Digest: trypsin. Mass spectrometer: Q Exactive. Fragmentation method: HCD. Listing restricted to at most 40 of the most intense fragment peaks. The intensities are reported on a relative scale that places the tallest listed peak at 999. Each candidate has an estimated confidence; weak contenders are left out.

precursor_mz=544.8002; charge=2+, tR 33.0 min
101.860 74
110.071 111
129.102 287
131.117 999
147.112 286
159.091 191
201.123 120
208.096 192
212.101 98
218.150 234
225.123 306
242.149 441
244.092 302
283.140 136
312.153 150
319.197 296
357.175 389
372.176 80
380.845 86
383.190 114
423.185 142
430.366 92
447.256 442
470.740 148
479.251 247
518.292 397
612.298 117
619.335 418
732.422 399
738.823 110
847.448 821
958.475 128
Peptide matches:
1) IQDLTAGATAK: 0.99
Chemical formula: C46H81N13O17; Theoretical neutral mass: 1087.5873 Da; Mass error: -1.4 ppm; Bonds covered: 8 of 10; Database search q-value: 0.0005; Observed mass: 1087.586 Da; Order taken from the database: I1-Q2, G7-A8
Assigned peaks:
mz,ion
847.448,y9
447.256,y5
242.149,b2
619.335,y7
732.422,y8
518.292,y6
357.175,b3
225.123,b2-NH3
244.092,internal QD
319.197,y3
129.102,y1-H2O
147.112,y1
479.251,y10-H2O^2
218.150,y2
958.475,y10-NH3
201.123,y2-NH3